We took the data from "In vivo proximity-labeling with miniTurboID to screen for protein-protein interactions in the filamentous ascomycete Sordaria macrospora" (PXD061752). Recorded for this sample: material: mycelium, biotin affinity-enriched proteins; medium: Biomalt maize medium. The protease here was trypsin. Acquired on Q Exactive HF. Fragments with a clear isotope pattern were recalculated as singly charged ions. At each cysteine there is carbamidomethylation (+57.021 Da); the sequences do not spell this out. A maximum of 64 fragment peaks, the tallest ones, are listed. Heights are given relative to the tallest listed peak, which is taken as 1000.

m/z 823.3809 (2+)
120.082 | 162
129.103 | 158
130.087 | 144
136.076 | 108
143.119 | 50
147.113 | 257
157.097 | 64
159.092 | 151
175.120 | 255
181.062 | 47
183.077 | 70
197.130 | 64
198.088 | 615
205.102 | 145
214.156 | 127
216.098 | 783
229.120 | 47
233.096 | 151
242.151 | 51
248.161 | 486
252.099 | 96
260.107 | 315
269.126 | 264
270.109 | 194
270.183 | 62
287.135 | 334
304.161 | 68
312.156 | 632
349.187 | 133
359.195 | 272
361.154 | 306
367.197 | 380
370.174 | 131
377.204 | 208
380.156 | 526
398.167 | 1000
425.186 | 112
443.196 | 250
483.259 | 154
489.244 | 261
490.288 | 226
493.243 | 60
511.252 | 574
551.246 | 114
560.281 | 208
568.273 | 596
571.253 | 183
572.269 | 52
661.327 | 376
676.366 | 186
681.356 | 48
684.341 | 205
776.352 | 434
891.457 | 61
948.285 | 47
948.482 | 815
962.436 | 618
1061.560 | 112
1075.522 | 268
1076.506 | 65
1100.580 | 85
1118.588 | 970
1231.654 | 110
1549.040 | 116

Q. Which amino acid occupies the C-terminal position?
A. Arginine [R].

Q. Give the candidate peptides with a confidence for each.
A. (-17.03)-QVTMQLWDTAGQER
Match probability: 0.90

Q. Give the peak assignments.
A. W immonium (159.092) | y1 (175.120) | y2-17 (287.135) | y2 (304.161) | b3 (312.156) | int(TMQ) (361.154) | b4-18 (425.186) | b4 (443.196) | y4 (489.244) | y5 (560.281) | b5 (571.253) | y6 (661.327) | b6 (684.341) | y7 (776.352) | y8 (962.436) | y9 (1075.522)

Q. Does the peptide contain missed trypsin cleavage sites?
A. There are none.